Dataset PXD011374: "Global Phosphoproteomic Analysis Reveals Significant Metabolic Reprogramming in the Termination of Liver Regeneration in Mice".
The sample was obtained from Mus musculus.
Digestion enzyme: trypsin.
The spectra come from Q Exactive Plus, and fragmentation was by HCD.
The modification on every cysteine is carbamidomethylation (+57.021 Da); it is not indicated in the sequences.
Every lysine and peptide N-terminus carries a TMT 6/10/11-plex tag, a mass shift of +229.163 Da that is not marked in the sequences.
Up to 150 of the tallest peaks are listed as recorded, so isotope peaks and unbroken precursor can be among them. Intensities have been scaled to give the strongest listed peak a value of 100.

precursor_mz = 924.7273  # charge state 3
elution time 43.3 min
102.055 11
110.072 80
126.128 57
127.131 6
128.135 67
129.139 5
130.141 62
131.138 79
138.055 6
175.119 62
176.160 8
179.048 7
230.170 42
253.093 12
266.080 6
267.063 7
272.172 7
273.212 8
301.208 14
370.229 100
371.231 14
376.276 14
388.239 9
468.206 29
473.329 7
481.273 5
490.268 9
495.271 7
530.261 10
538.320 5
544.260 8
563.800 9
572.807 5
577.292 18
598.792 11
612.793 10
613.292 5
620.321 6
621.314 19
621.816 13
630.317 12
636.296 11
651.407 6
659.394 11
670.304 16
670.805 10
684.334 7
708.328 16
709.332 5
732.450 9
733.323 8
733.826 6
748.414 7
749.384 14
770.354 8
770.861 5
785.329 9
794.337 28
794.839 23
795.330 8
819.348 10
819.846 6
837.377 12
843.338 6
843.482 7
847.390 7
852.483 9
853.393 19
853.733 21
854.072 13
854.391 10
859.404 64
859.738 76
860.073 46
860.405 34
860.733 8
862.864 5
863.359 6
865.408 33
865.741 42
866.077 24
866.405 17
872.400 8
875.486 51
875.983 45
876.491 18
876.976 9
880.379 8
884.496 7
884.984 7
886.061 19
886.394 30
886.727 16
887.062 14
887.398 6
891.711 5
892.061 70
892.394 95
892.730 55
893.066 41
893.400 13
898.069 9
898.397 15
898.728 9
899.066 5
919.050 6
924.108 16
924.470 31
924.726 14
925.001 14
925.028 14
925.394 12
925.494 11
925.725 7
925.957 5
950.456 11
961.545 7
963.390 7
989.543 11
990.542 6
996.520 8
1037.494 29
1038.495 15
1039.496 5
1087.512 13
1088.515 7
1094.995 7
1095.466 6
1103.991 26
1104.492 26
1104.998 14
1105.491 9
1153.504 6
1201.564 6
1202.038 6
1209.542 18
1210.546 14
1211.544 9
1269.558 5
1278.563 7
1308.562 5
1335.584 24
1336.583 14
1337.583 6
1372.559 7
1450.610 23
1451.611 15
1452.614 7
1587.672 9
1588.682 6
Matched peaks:
m/z 175.12: y1 +R
m/z 490.27: y4 +SLD
m/z 577.29: y5 +S
m/z 708.33: y6 +M
m/z 837.38: y7 +E
m/z 1037.49: y9 +SL
m/z 1209.54: y11 +GD
m/z 301.21: b1 +A
m/z 468.21: b2 +S(ph)
m/z 636.30: b4 +PA
m/z 749.38: b5 +L
m/z 950.46: b8 +GSG
m/z 1087.51: b9 +H
m/z 544.26: b9^2+
m/z 612.79: b10^2+ +H
m/z 670.30: b11^2+ +D
m/z 1278.56: y12-98
m/z 1335.58: y13-98
m/z 1450.61: y14-98
m/z 1587.67: y15-98
m/z 794.34: y15-98^2+
m/z 1103.99: y22-98^2+
m/z 370.23: b2-98
m/z 538.32: b4-98
m/z 651.41: b5-98
m/z 852.48: b8-98
m/z 989.54: b9-98
m/z 495.27: b9-98^2+
m/z 563.80: b10-98^2+
m/z 621.31: b11-98^2+
m/z 733.32: b13-98^2+
m/z 819.35: b15-98^2+
m/z 862.86: b16-98^2+
m/z 273.21: a1
m/z 892.06: precursor-98^3+
m/z 924.73: precursor^3+
m/z 253.09: HD internal
m/z 102.06: E immonium
m/z 110.07: H immonium
m/z 230.17: intact tag
m/z 126.13: reporter ion
m/z 127.13: reporter ion
m/z 128.14: reporter ion
m/z 129.14: reporter ion
m/z 130.14: reporter ion
m/z 131.14: reporter ion
m/z 371.23: b2-98 13C
m/z 613.29: b10^2+ 13C
m/z 621.82: b11-98^2+ 13C
m/z 670.81: b11^2+ 13C
m/z 709.33: y6 13C
m/z 733.83: b13-98^2+ 13C
m/z 794.84: y15-98^2+ 13C
m/z 819.85: b15-98^2+ 13C
m/z 863.36: b16-98^2+ 13C
m/z 892.39: precursor-98^3+ 13C
m/z 892.73: precursor-98^3+ 13C2
m/z 893.07: precursor-98^3+ 13C3
m/z 990.54: b9-98 13C
m/z 1038.50: y9 13C
m/z 1039.50: y9 13C2
m/z 1088.52: b9 13C
m/z 1104.49: y22-98^2+ 13C
m/z 1105.00: y22-98^2+ 13C2
m/z 1105.49: y22-98^2+ 13C3
m/z 1210.55: y11 13C
m/z 1211.54: y11 13C2
m/z 1336.58: y13-98 13C
m/z 1337.58: y13-98 13C2
m/z 1451.61: y14-98 13C
m/z 1452.61: y14-98 13C2
m/z 1588.68: y15-98 13C
ID: AS(ph)PALGSGHHDGS(ph)GDSLEMSSLDR
Estimated confidence: confident
Elemental formula: C103[13C]4H173N32[15N]O47P2S
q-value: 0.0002
Order taken from the database: P3-A4, G6-G8, G12-S13, G14-D15, S16-L17, S21-D23